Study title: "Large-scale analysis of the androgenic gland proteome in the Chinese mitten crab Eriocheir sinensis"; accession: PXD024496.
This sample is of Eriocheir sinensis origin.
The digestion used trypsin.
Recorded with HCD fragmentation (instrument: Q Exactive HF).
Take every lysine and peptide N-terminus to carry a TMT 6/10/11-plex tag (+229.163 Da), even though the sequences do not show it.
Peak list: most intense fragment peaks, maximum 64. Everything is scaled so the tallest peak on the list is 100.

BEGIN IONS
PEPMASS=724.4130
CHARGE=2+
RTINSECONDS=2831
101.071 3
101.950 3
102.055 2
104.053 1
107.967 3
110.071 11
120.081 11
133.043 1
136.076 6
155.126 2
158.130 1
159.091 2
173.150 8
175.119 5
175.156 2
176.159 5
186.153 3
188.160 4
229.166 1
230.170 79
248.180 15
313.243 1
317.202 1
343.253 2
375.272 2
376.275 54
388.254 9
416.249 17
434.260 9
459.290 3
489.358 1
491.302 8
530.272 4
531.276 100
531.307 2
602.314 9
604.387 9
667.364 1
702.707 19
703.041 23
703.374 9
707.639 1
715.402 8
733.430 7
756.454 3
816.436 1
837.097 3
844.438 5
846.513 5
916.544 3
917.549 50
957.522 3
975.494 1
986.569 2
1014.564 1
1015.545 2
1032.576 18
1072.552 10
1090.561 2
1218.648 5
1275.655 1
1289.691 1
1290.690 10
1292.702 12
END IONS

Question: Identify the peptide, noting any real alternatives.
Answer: WN(deam)AIELDK (confident, 99%)

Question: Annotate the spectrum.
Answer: imm(E) = 102.055 | imm(W) = 159.091 | whole tag = 230.170 | y1 = 376.275 | a1 = 388.254 | b1 = 416.249 | y2 = 491.302 | b2 = 531.276 | b3 = 602.314 | y3 = 604.387 | b4 = 715.402 | y4 = 733.430 | b5 = 844.438 | y5 = 846.513 | y6 = 917.549 | b6 = 957.522 | y7-H2O = 1014.564 | y7-NH3 = 1015.545 | y7 = 1032.576 | b7 = 1072.552

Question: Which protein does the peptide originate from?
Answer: Hemocyanin subunit 6 (K4EJG5), residues 535 to 542.

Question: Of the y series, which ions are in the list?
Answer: y1, y2, y3, y4, y5, y6 and y7.

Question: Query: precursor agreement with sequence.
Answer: The calculated m/z equals 724.4135; accordingly, the error equals -0.7 ppm.

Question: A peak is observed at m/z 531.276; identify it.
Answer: Ion b2 is the peak at m/z 531.276: the first 2 residues (WN), charge 1+.